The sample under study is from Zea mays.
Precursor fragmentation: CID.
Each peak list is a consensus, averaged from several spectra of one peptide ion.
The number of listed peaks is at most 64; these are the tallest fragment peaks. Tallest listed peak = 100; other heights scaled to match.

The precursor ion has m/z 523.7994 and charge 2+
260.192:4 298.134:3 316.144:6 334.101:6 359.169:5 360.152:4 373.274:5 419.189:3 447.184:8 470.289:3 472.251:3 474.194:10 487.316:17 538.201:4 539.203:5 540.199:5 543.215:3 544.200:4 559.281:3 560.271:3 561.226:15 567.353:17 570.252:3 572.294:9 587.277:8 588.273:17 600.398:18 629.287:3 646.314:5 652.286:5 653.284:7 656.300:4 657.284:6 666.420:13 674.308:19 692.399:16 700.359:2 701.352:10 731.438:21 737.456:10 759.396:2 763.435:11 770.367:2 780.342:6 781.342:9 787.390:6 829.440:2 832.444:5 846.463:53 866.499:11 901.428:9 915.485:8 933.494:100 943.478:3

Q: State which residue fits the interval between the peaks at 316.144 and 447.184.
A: The gap amounts to 131.040; the matching residue is methionine (M) at residue mass 131.040.

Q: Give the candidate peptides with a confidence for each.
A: {"ISDMINILK": "99%"}

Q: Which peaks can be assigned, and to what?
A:
m/z 260.19: y_2+
m/z 373.27: y_3+
m/z 487.32: y_4+
m/z 600.40: y_5+
m/z 731.44: y_6+
m/z 846.46: y_7+
m/z 933.49: y_8+
m/z 316.14: b_3+
m/z 447.18: b_4+
m/z 560.27: b_5+
m/z 674.31: b_6+
m/z 787.39: b_7+
m/z 470.29: y_4-NH3+
m/z 829.44: y_7-NH3+
m/z 915.49: y_8-H2O+
m/z 298.13: b_3-H2O+
m/z 656.30: b_6-H2O+
m/z 657.28: b_6-NH3+
m/z 770.37: b_7-NH3+
m/z 419.19: a_4+
m/z 646.31: a_6+
m/z 759.40: a_7+
m/z 334.10: internal-SDM
m/z 359.17: internal-MIN
m/z 360.15: internal-DMI
m/z 472.25: internal-MINI
m/z 474.19: internal-DMIN

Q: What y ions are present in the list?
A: y2, y3, y4, y5, y6, y7 and y8.

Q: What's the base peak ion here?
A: Ion: y_8+. m/z: 933.494. Corresponds to the last 8 residues (SDMINILK), charge 1+.

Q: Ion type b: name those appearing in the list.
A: b3, b4, b5, b6 and b7.

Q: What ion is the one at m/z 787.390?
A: m/z 787.390, ion b_7+, the first 7 residues (ISDMINI), charge 1+.